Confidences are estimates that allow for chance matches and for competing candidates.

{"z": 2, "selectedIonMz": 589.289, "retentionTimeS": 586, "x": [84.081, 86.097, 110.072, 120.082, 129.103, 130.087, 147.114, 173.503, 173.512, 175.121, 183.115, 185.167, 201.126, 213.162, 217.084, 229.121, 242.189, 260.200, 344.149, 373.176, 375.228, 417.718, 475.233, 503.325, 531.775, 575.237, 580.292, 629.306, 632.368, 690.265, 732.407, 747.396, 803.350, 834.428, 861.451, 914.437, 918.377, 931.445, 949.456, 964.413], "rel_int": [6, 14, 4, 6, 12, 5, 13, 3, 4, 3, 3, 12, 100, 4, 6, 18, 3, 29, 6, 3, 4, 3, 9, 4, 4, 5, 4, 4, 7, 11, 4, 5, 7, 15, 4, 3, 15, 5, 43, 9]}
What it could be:
1. DIDSDEKDLK - 0.99
Calculated monoisotopic mass: 1176.5510 Da
Share of listed intensity explained: 79%
From protein: Bifunctional purine biosynthesis protein ADE17 (ADE17, P38009)
Residues: 81-90
Precursor neutral mass: 1176.563 Da
Marked peaks: immonium K-NH3 (84.081); immonium L/I (86.097); y1-H2O (129.103); y1-NH3 (130.087); y1 (147.114); a2 (201.126); b2 (229.121); y2-H2O (242.189); y2 (260.200); b3 (344.149); int(DEK) (373.176); y3 (375.228); y7++ (417.718); y8++ (475.233); y4 (503.325); y9++ (531.775); y5 (632.368); y6 (747.396); b7 (803.350); y7 (834.428); b8 (918.377); y8-H2O (931.445); y8 (949.456)

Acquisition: Material from Saccharomyces cerevisiae was analysed. Conditions of this sample: method: nano C18 LC, Orbitrap Fusion DDA, label-free. The digesting enzyme was trypsin. Fragmentation mode: HCD.